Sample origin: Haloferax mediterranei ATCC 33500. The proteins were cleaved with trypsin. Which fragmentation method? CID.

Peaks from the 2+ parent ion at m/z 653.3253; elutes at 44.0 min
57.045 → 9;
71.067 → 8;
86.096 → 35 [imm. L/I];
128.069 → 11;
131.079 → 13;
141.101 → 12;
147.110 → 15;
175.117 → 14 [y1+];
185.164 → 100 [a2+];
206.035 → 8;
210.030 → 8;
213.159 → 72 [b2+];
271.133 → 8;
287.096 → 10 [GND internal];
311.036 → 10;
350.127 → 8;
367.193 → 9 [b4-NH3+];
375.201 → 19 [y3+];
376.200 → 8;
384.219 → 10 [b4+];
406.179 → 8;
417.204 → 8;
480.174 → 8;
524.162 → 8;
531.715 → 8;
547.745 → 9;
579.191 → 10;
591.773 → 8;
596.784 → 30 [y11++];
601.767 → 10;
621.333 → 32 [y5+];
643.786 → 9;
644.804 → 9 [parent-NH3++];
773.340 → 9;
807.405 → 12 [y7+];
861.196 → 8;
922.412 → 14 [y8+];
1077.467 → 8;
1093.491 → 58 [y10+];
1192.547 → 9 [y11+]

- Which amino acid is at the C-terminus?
  That is arginine (R).

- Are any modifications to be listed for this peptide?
  No, nothing to report.

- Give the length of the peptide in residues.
  12 residues long.

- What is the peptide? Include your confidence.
  LVGNDGEFVAER (prob. 99%)

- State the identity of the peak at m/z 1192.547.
  Peak m/z 1192.547 -> y11+: the last 11 residues (VGNDGEFVAER), charge 1+.

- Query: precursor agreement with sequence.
  The m/z should be 653.3253 in theory, so the error is 0.0 ppm.